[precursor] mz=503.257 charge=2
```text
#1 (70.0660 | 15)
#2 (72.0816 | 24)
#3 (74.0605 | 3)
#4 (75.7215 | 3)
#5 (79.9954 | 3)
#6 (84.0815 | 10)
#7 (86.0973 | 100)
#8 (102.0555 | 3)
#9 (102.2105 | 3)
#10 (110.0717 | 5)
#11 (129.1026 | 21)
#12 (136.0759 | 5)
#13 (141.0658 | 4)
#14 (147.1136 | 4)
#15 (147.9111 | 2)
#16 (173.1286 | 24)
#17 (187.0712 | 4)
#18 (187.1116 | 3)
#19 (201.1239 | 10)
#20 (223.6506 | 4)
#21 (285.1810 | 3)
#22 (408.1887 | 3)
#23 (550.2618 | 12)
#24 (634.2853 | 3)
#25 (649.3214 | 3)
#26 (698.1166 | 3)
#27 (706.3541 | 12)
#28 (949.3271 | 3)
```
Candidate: ADLGVAAC[Carbamidomethyl]TK 0.99
PTMs: carbamidomethylation on C8; Backbone bonds with an ion: 6 of 9; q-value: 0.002; Protein: Ribosomal protein eL8/eL30/eS12/Gadd45 domain-containing protein (SMACR_05528, A0A8S8ZYQ1); Organism: Sordaria macrospora
Labelled peaks:
ion	m/z
immonium V	72.0816
immonium T	74.0605
immonium K-NH3	84.0815
immonium L/I	86.0973
y1-H2O	129.1026
y1	147.1136
b2	187.0712
y3	408.1887
y5	550.2618
y6	649.3214
y7	706.3541

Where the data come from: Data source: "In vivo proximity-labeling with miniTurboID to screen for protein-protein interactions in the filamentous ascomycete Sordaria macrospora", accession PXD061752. Species sampled: Sordaria macrospora. The sample: material: mycelium, biotin affinity-enriched proteins; medium: Biomalt maize medium. Enzyme used for proteolysis: trypsin. The experiment used Q Exactive HF as its mass spectrometer. Charge deconvolution was applied to those fragments whose charge was readable.